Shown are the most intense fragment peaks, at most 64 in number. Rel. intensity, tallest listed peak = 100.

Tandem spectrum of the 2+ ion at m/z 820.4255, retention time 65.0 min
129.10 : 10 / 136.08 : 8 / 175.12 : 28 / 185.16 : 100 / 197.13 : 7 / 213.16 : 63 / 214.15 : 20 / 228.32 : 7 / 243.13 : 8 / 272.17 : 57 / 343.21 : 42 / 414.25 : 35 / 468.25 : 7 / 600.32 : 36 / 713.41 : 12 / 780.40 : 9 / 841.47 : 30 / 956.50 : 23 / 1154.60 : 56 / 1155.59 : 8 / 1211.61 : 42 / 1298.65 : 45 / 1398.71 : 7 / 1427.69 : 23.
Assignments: 175.12 (y1), 185.16 (a2), 213.16 (b2), 243.13 (LE internal), 272.17 (y2), 343.21 (y3), 414.25 (y4), 468.25 (b5-H2O), 600.32 (y5), 713.41 (y6), 841.47 (y7), 956.50 (y8), 1154.60 (y10), 1211.61 (y11), 1298.65 (y12), 1427.69 (y13)
Interpretation: VLESGPTDQLWAAPR
Probability: 0.99
Mods: none | Formula: C73H114N20O23 | Precursor error: -0.1 ppm | Explained intensity: 89% | Backbone bonds with an ion: 12 of 14 | Order taken from the database: V1-L2, P6-T7

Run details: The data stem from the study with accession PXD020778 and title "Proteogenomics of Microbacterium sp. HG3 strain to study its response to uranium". Source species: Microbacterium sp. Sample conditions: strain: HG3. Cleavage enzyme: trypsin. Analysis was carried out on Q Exactive HF.